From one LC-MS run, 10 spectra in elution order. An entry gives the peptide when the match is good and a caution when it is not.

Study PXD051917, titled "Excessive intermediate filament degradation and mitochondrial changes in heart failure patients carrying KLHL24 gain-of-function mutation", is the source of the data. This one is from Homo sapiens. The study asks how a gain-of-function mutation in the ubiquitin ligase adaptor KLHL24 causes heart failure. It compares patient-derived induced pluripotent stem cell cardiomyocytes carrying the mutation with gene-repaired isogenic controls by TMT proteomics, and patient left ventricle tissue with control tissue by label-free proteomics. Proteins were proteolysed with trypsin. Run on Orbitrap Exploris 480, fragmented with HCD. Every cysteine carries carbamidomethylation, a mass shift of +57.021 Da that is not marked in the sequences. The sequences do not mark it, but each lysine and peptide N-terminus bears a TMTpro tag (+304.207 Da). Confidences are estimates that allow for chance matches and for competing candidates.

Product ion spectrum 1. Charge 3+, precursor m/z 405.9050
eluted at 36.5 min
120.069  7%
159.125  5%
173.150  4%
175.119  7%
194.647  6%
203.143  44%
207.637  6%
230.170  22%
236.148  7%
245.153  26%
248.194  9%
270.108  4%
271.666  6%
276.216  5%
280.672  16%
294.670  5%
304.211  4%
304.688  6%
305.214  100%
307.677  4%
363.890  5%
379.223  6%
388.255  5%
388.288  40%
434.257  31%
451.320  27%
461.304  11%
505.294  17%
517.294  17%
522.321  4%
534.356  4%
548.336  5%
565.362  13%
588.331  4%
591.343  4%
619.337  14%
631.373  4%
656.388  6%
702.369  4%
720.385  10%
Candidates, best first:
1) SPAAPEALR (90%)
Error: -1.0 ppm
Intensity explained: 23%
Fragment annotation: 175.119 [y1]; 305.214 [cleaved tag]; 461.304 [a2]; 631.373 [b4]

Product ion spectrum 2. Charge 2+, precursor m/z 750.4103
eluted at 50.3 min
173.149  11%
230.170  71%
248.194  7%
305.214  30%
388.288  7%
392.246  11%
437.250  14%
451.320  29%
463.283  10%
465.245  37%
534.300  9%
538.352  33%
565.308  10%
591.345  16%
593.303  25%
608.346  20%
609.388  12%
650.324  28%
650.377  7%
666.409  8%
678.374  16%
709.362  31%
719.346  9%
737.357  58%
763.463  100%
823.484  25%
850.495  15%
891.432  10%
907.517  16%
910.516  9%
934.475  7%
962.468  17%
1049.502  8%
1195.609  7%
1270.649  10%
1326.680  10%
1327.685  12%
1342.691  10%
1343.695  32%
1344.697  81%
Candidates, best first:
1) CQGSPGASK (99%)
Error: +0.1 ppm
Intensity explained: 57%
Fragment annotation: 305.214 [cleaved tag]; 437.250 [a1]; 451.320 [y1]; 465.245 [b1]; 538.352 [y2]; 565.308 [a2]; 593.303 [b2]; 609.388 [y3]; 650.324 [b3]; 666.409 [y4]; 709.362 [a4]; 719.346 [b4-H2O]; 737.357 [b4]; 763.463 [y5]; 850.495 [y6]; 891.432 [b6]; 907.517 [y7]; 934.475 [a7]; 962.468 [b7]; 1049.502 [b8]
Probable second peptide in the scan: SAQSPSTSK, charge 2, m/z 750.93; its peaks: 463.283 [b2]; 591.345 [b3]; 678.374 [b4]; 823.484 [y5]; 910.516 [y6]

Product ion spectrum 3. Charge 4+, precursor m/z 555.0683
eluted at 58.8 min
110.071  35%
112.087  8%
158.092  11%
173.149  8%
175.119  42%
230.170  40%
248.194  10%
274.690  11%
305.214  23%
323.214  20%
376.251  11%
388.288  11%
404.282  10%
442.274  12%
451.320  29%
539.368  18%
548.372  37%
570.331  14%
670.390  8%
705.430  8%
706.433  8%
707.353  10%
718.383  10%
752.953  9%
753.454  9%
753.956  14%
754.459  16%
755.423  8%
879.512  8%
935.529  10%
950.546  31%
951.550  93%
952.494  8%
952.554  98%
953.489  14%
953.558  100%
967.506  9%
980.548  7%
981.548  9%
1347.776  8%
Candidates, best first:
1) ASEDTTSGSPPKK (75%)
2) ASEDTTSGSPKPK (15%)
These differ by one swap of neighbours.
Fragment annotation (first sequence): 305.214 [cleaved tag]; 376.251 [b1]; 451.320 [y1]; 539.368 [y4^2+]; 705.430 [y8^2+]; 707.353 [b4]

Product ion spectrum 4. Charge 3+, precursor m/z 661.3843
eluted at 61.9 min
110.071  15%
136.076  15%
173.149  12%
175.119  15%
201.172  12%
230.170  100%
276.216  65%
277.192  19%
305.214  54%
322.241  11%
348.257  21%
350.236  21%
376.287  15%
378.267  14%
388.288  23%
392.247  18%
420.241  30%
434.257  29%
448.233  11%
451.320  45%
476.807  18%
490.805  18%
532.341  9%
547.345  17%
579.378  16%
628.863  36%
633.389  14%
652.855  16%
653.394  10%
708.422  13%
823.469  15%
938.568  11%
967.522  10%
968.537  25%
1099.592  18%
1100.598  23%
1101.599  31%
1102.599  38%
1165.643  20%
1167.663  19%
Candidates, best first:
1) AHVQEVAQHNLK (90%)
Error: -2.2 ppm
Intensity explained: 21%
Fragment annotation: 110.071 [imm. H]; 305.214 [cleaved tag]; 348.257 [a1]; 451.320 [y1]; 652.855 [b9^2+]; 968.537 [b6]; 1167.663 [b8]

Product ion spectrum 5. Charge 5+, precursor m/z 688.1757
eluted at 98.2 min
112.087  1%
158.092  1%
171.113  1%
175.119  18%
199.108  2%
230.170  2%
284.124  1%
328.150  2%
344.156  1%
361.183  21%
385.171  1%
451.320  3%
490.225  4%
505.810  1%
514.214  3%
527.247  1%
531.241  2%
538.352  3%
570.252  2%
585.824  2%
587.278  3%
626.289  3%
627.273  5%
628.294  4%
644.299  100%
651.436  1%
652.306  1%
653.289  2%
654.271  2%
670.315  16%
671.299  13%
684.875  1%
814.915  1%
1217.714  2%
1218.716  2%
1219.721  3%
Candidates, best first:
1) SKADCPTMEAQTTLTTNDIVISK (90%)
Error: +0.3 ppm
Intensity explained: 5%
Fragment annotation: 451.320 [y1]; 505.810 [b4^2+]; 538.352 [y2]; 585.824 [b5^2+]; 651.436 [y3]; 684.875 [b7^2+]; 814.915 [b9^2+]

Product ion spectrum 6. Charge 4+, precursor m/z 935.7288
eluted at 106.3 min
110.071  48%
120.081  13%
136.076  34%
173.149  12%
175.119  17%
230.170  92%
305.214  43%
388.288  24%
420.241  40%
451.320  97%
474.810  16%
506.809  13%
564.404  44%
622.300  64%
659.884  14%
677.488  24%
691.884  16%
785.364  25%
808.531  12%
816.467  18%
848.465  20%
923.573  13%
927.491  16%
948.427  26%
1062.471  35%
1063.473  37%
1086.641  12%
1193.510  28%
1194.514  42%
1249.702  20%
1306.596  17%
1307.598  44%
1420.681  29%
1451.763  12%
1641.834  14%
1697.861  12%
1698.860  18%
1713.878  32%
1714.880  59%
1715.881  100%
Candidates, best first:
1) KM(ox)GAPESGLAEYLFDKHTLGDSDNES (60%)
Fragment annotation: 110.071 [imm. H]; 120.081 [imm. F]; 136.076 [imm. Y]; 305.214 [cleaved tag]; 506.809 [b4^2+]; 691.884 [b8^2+]; 848.465 [b11^2+]; 923.573 [b3-H2O]; 1307.598 [y21-NH3^2+]
Probable second peptide in the scan: DSDYYNMLLK, charge 2, m/z 935.50; its peaks: 451.320 [y1]; 564.404 [y2]; 622.300 [b3]; 677.488 [y3]; 785.364 [b4]; 808.531 [y4]; 948.427 [b5]; 1062.471 [b6]; 1193.510 [b7]; 1306.596 [b8]

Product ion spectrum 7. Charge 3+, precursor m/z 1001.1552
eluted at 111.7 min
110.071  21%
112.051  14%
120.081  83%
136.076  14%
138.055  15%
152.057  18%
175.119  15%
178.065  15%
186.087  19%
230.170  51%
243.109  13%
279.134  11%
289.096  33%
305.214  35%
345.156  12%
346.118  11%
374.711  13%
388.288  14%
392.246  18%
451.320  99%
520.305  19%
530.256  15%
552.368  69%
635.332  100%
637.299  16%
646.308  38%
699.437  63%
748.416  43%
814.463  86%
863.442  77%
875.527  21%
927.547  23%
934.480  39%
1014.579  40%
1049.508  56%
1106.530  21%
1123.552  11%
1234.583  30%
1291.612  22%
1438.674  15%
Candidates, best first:
1) SQDIDADGQGFCQGGFSIDFTK (99%)
Error: +0.6 ppm
Intensity explained: 76%
Fragment annotation: 120.081 [imm. F]; 186.087 [int GQ]; 243.109 [int GQG]; 289.096 [int CQ]; 305.214 [cleaved tag]; 346.118 [int CQG]; 392.246 [b1]; 451.320 [y1]; 520.305 [b2]; 552.368 [y2]; 635.332 [b3]; 699.437 [y3]; 748.416 [b4]; 814.463 [y4]; 863.442 [b5]; 927.547 [y5]; 934.480 [b6]; 1014.579 [y6]; 1049.508 [b7]; 1106.530 [b8]; 1234.583 [b9]; 1291.612 [b10]; 1438.674 [b11]

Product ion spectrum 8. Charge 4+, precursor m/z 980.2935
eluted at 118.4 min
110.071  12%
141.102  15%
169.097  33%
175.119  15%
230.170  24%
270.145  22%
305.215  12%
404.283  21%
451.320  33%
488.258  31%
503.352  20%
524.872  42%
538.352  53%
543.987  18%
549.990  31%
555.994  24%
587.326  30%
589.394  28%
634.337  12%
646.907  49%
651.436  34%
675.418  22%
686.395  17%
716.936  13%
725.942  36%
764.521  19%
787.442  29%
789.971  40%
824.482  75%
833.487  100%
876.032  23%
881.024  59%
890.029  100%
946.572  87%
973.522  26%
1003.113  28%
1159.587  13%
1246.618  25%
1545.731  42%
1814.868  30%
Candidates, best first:
1) VVIKEDGTQSLIIVPATPSDSGEWTVVAQNR (99%)
Error: +1.4 ppm
Intensity explained: 79%
Fragment annotation: 141.102 [int PA-CO]; 169.097 [int PA]; 175.119 [y1]; 270.145 [int PAT]; 305.215 [cleaved tag]; 404.283 [b1]; 488.258 [y4]; 503.352 [b2]; 524.872 [b4^2+]; 587.326 [y5]; 589.394 [b5^2+]; 646.907 [b6^2+]; 675.418 [b7^2+]; 686.395 [y6]; 716.936 [b8-H2O^2+]; 725.942 [b8^2+]; 787.442 [y7]; 789.971 [b9^2+]; 824.482 [b10-H2O^2+]; 833.487 [b10^2+]; 881.024 [b11-H2O^2+]; 890.029 [b11^2+]; 946.572 [b12^2+]; 973.522 [y8]; 1003.113 [b13^2+]; 1159.587 [y10]; 1246.618 [y11]; 1545.731 [y14]; 1814.868 [y17]

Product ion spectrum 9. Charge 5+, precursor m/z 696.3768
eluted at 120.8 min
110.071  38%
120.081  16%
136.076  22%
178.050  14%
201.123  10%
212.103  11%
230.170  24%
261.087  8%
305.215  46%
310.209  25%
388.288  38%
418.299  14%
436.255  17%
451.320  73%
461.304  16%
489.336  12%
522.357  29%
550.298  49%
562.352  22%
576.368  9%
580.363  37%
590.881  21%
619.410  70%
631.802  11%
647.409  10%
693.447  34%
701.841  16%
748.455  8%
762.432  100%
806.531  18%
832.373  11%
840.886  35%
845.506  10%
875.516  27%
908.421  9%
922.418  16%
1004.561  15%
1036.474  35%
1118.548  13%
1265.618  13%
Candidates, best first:
1) MNPNLEDFHYDYIDLLKEPAK (99%)
Error: +0.1 ppm
Intensity explained: 58%
Fragment annotation: 110.071 [imm. H]; 120.081 [imm. F]; 136.076 [imm. Y]; 212.103 [int NP]; 305.215 [cleaved tag]; 310.209 [y3^2+]; 436.255 [b1]; 451.320 [y1]; 522.357 [y2]; 550.298 [b2]; 562.352 [int KE]; 590.881 [y5^2+]; 619.410 [y3]; 701.841 [b9^2+]; 748.455 [y4]; 832.373 [b11-NH3^2+]; 840.886 [b11^2+]; 922.418 [b12^2+]; 1036.474 [b14^2+]; 1118.548 [b7]; 1265.618 [b8]

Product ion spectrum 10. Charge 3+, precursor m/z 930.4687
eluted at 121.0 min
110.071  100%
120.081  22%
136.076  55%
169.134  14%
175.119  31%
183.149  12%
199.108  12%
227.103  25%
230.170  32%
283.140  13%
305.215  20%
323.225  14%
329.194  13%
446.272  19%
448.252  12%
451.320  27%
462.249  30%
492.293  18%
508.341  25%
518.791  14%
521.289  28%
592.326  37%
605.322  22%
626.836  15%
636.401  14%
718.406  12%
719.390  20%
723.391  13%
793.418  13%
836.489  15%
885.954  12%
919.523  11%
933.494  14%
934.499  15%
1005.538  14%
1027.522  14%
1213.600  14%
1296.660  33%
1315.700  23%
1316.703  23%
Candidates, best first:
1) SEPTYNQPVQQWSFVSDFAVR (90%)
Error: +2.2 ppm
Intensity explained: 27%
Fragment annotation: 120.081 [imm. F]; 136.076 [imm. Y]; 175.119 [y1]; 305.215 [cleaved tag]; 492.293 [y4]; 521.289 [b2]; 719.390 [b4]; 793.418 [y7]; 1027.522 [y9]; 1213.600 [y10]
Probable second peptide in the scan: GENITNAPELQPNAVTWGIFPGR, charge 3, m/z 929.16; its peaks: 329.194 [y3]; 605.322 [b3]; 718.406 [b4]; 933.494 [b6]